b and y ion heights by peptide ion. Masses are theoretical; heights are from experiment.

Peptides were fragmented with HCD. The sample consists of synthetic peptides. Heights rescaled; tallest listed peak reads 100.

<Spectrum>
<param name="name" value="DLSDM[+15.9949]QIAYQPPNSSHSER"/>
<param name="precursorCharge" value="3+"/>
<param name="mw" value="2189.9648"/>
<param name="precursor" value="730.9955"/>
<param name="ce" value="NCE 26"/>
<mz_values>175.119 229.118 316.150 431.177 457.210 505.736 528.253 569.765 578.213 615.284 651.297 686.816 702.317 706.271 743.358 807.387 819.355 880.905 890.392 913.412 938.418 981.934 1010.465 1053.456 1138.524 1181.514 1301.587</mz_values>
<intensity_values>2.0 10.0 2.0 3.0 4.0 100.0 2.0 3.0 3.0 2.0 7.0 26.0 2.0 5.0 11.0 8.0 9.0 5.0 8.0 9.0 5.0 18.0 42.0 3.0 2.0 3.0 2.0</intensity_values>
<ion>"y1" "b2" "b3" "b4" "y8(2+)" "y9(2+)" "y4" "y10(2+)" "b5" "y5" "y11(2+)" "y12(2+)" "y6" "b6" "y13(2+)" "y14(2+)" "b7" "y15(2+)" "b8" "y8" "y16(2+)" "y17(2+)" "y9" "b9" "y10" "b10" "y11"</ion>
</Spectrum>

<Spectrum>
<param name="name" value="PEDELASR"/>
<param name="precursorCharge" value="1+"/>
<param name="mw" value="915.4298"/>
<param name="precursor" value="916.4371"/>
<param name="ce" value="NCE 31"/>
<mz_values>175.119 227.103 262.151 333.188 342.130 446.272 471.172 575.315 584.256 655.293 690.342 819.384</mz_values>
<intensity_values>30.0 6.0 4.0 6.0 21.0 35.0 35.0 100.0 22.0 16.0 37.0 4.0</intensity_values>
<ion>"y1" "b2" "y2" "y3" "b3" "y4" "b4" "y5" "b5" "b6" "y6" "y7"</ion>
</Spectrum>

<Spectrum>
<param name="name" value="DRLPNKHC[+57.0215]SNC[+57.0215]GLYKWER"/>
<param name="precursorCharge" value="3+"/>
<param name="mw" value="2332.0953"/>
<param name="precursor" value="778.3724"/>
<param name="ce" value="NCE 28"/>
<mz_values>175.119 511.253 724.410 776.859 781.399 805.354</mz_values>
<intensity_values>100.0 50.0 100.0 50.0 50.0 100.0</intensity_values>
<ion>"y1" "b8(2+)" "b6" "b13(2+)" "y5" "y12(2+)"</ion>
</Spectrum>

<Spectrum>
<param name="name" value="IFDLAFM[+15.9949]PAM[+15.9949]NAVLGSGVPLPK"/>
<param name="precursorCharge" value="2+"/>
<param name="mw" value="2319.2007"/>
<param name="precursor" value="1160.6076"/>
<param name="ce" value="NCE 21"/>
<mz_values>244.166 261.160 357.250 376.187 454.302 489.271 553.371 560.308 610.392 697.424 707.376 733.905 754.446 807.423 854.412 867.530 880.957 916.476 951.464 966.598 973.018 1022.502 1030.531 1037.635 1169.537 1283.580 1298.714 1354.617 1369.751 1453.685 1466.804 1566.770 1613.839 1623.791 1710.823 1760.907 1831.944 1866.913</mz_values>
<intensity_values>40.0 1.0 1.0 9.0 100.0 5.0 4.0 24.0 12.0 6.0 34.0 5.0 27.0 12.0 85.0 23.0 20.0 12.0 2.0 7.0 10.0 4.0 5.0 4.0 5.0 2.0 5.0 4.0 2.0 8.0 100.0 8.0 20.0 1.0 3.0 11.0 3.0 16.0</intensity_values>
<ion>"y2" "b2" "y3" "b3" "y4" "b4" "y5" "b5" "y6" "y7" "b6" "y15(2+)" "y8" "y16(2+)" "b7" "y9" "y17(2+)" "y18(2+)" "b8" "y10" "y19(2+)" "b9" "y20(2+)" "y11" "b10" "b11" "y13" "b12" "y14" "b13" "y15" "b14" "y16" "b15" "b16" "y17" "y18" "b18"</ion>
</Spectrum>

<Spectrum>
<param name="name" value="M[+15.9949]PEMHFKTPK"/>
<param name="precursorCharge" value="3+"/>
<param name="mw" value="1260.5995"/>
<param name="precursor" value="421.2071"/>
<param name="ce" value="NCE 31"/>
<mz_values>122.586 147.113 244.166 245.095 310.692 345.213 379.221 444.742 473.308 505.179 509.263 557.789 620.377 757.436 888.476 1017.519</mz_values>
<intensity_values>2.0 58.0 100.0 7.0 20.0 36.0 4.0 17.0 21.0 4.0 11.0 37.0 37.0 14.0 9.0 4.0</intensity_values>
<ion>"y2(2+)" "y1" "y2" "b2" "y5(2+)" "y3" "y6(2+)" "y7(2+)" "y4" "b4" "y8(2+)" "y9(2+)" "y5" "y6" "y7" "y8"</ion>
</Spectrum>

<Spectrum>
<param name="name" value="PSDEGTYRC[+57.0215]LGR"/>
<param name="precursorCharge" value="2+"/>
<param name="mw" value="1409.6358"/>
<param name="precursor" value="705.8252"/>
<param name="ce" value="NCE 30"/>
<mz_values>175.119 185.092 232.140 300.119 345.224 429.162 491.748 505.255 556.269 613.783 657.299 1236.531</mz_values>
<intensity_values>12.0 2.0 2.0 6.0 2.0 5.0 29.0 4.0 100.0 9.0 6.0 6.0</intensity_values>
<ion>"y1" "b2" "y2" "b3" "y3" "b4" "y8(2+)" "y4" "y9(2+)" "y10(2+)" "y11(2+)" "b11"</ion>
</Spectrum>

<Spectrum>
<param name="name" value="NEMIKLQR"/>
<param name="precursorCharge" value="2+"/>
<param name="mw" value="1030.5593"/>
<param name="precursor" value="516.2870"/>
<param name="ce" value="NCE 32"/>
<mz_values>175.119 244.093 272.682 303.178 329.224 375.133 394.744 416.262 459.265 488.217 544.357 657.441 788.481 857.455 917.524</mz_values>
<intensity_values>31.0 94.0 7.0 19.0 6.0 51.0 41.0 54.0 25.0 5.0 100.0 81.0 78.0 1.0 7.0</intensity_values>
<ion>"y1" "b2" "y4(2+)" "y2" "y5(2+)" "b3" "y6(2+)" "y3" "y7(2+)" "b4" "y4" "y5" "y6" "b7" "y7"</ion>
</Spectrum>

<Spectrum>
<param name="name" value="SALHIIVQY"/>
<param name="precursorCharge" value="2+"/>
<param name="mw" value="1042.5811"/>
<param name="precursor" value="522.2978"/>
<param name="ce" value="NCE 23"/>
<mz_values>159.076 182.081 310.140 318.197 367.732 409.208 431.761 522.303 635.388 734.456 862.515 885.519</mz_values>
<intensity_values>3.0 88.0 29.0 5.0 15.0 15.0 44.0 42.0 71.0 100.0 88.0 1.0</intensity_values>
<ion>"b2" "y1" "y2" "b6(2+)" "b7(2+)" "y3" "b8(2+)" "b5" "b6" "b7" "b8" "y7"</ion>
</Spectrum>

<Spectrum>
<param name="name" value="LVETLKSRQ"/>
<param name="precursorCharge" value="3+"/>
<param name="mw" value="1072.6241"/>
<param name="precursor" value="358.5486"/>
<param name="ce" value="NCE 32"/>
<mz_values>147.076 213.160 259.656 303.178 316.198 366.722 390.210 431.243 480.777 518.305 631.389 732.436 861.479</mz_values>
<intensity_values>10.0 7.0 8.0 6.0 11.0 21.0 76.0 23.0 22.0 100.0 58.0 69.0 20.0</intensity_values>
<ion>"y1" "b2" "y4(2+)" "y2" "y5(2+)" "y6(2+)" "y3" "y7(2+)" "y8(2+)" "y4" "y5" "y6" "y7"</ion>
</Spectrum>

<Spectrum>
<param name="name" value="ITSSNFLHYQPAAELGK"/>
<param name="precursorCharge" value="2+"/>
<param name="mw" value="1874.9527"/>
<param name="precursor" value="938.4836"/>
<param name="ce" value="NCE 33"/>
<mz_values>147.113 204.134 215.139 302.171 317.218 389.203 446.261 503.246 517.298 557.288 588.335 596.293 613.830 644.820 650.314 680.338 685.388 687.364 715.857 744.386 763.398 780.378 787.902 813.446 831.418 881.942 900.457 976.510 1063.521 1113.569 1191.579 1226.653 1288.632 1359.669 1373.721 1430.706 1487.764 1559.749 1574.796 1661.828 1672.833 1729.854</mz_values>
<intensity_values>20.0 71.0 18.0 2.0 55.0 2.0 27.0 4.0 21.0 13.0 6.0 8.0 2.0 4.0 19.0 6.0 100.0 4.0 6.0 5.0 7.0 7.0 10.0 15.0 28.0 17.0 33.0 42.0 25.0 57.0 57.0 22.0 4.0 10.0 8.0 9.0 4.0 20.0 2.0 3.0 8.0 3.0</intensity_values>
<ion>"y1" "y2" "b2" "b3" "y3" "b4" "y4" "b5" "y5" "y10(2+)" "y6" "b10(2+)" "y11(2+)" "b11(2+)" "b6" "b12(2+)" "y7" "y12(2+)" "b13(2+)" "y13(2+)" "b7" "b14(2+)" "y14(2+)" "y8" "y15(2+)" "y16(2+)" "b8" "y9" "b9" "y10" "b10" "y11" "b11" "b12" "y12" "b13" "y13" "b14" "y14" "y15" "b15" "b16"</ion>
</Spectrum>

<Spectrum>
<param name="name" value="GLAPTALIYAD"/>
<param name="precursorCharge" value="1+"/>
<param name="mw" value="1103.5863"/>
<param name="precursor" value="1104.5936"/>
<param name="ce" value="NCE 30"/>
<mz_values>171.113 242.150 339.203 368.145 440.250 511.287 624.372 737.456 863.451 900.519</mz_values>
<intensity_values>6.0 18.0 6.0 9.0 20.0 61.0 100.0 31.0 8.0 10.0</intensity_values>
<ion>"b2" "b3" "b4" "y3" "b5" "b6" "b7" "b8" "y8" "b9"</ion>
</Spectrum>

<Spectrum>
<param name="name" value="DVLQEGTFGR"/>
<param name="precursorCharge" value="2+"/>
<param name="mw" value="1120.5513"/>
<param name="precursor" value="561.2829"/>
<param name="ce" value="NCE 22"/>
<mz_values>175.119 215.103 232.140 328.187 379.209 397.693 454.235 456.245 480.257 503.769 537.278 585.288 642.309 666.321 743.357 794.379 890.425 907.463</mz_values>
<intensity_values>2.0 67.0 9.0 34.0 11.0 20.0 100.0 15.0 9.0 2.0 60.0 16.0 2.0 80.0 2.0 68.0 4.0 39.0</intensity_values>
<ion>"y1" "b2" "y2" "b3" "y3" "y7(2+)" "y8(2+)" "b4" "y4" "y9(2+)" "y5" "b5" "b6" "y6" "b7" "y7" "b8" "y8"</ion>
</Spectrum>

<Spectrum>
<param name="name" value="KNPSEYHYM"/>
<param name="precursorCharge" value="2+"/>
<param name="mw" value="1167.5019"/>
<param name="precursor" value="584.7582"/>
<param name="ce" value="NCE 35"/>
<mz_values>150.058 243.145 313.122 428.701 450.181 463.689 510.233 556.273 613.244 719.336 742.286 829.319 856.395 926.371 1040.414</mz_values>
<intensity_values>22.2 55.5 50.0 38.9 100.0 27.8 5.6 5.6 22.2 27.8 11.1 11.1 16.7 77.8 11.1</intensity_values>
<ion>"y1" "b2" "y2" "b7(2+)" "y3" "y7(2+)" "b8(2+)" "b5" "y4" "b6" "y5" "y6" "b7" "y7" "y8"</ion>
</Spectrum>

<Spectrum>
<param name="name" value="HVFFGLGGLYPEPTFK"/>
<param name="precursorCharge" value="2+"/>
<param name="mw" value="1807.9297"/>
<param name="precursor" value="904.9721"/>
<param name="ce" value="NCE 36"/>
<mz_values>147.113 237.135 294.181 384.203 395.229 492.282 526.277 531.271 588.293 611.329 621.324 701.377 718.377 758.398 815.420 881.440 928.504 1051.546 1091.567 1108.567 1221.651 1278.673 1317.663 1572.810</mz_values>
<intensity_values>10.0 90.0 31.0 19.0 9.0 100.0 1.0 6.0 7.0 1.0 4.0 9.0 72.0 3.0 12.0 18.0 13.0 4.0 11.0 8.0 2.0 6.0 1.0 4.0</intensity_values>
<ion>"y1" "b2" "y2" "b3" "y3" "y4" "y9(2+)" "b4" "b5" "y11(2+)" "y5" "b6" "y6" "b7" "b8" "y7" "b9" "y9" "b10" "y10" "y11" "y12" "b12" "y14"</ion>
</Spectrum>